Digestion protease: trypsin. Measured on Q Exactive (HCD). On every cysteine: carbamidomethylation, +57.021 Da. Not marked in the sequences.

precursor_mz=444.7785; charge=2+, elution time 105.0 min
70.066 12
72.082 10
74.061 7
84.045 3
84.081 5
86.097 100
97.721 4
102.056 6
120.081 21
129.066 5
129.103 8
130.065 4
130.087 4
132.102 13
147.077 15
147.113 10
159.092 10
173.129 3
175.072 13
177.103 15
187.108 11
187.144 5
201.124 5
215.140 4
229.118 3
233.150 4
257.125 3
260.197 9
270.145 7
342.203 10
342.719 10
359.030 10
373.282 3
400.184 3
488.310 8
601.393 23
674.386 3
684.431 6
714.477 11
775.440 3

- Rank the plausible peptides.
  SSIVELIK
Assignment confidence: confident, 99%

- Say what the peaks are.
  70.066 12 unassigned
72.082 10 imm(V)
74.061 7 unassigned
84.045 3 imm(E-H2O)
84.081 5 imm(K-NH3)
86.097 100 imm(L/I)
97.721 4 unassigned
102.056 6 imm(E)
120.081 21 unassigned
129.066 5 unassigned
129.103 8 y1-H2O
130.065 4 unassigned
130.087 4 y1-NH3
132.102 13 unassigned
147.077 15 a2
147.113 10 y1
159.092 10 unassigned
173.129 3 internal-SI-CO
175.072 13 b2
177.103 15 unassigned
187.108 11 unassigned
187.144 5 unassigned
201.124 5 internal-SI
215.140 4 unassigned
229.118 3 internal-VE
233.150 4 unassigned
257.125 3 unassigned
260.197 9 y2
270.145 7 b3-H2O
342.203 10 internal-IVE
342.719 10 unassigned
359.030 10 unassigned
373.282 3 y3
400.184 3 unassigned
488.310 8 unassigned
601.393 23 y5
674.386 3 unassigned
684.431 6 unassigned
714.477 11 y6
775.440 3 unassigned

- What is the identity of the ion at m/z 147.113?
  The peak at m/z 147.113 is assigned to y1, which represents the last residue (K), charge 1+.

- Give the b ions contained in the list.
  b2.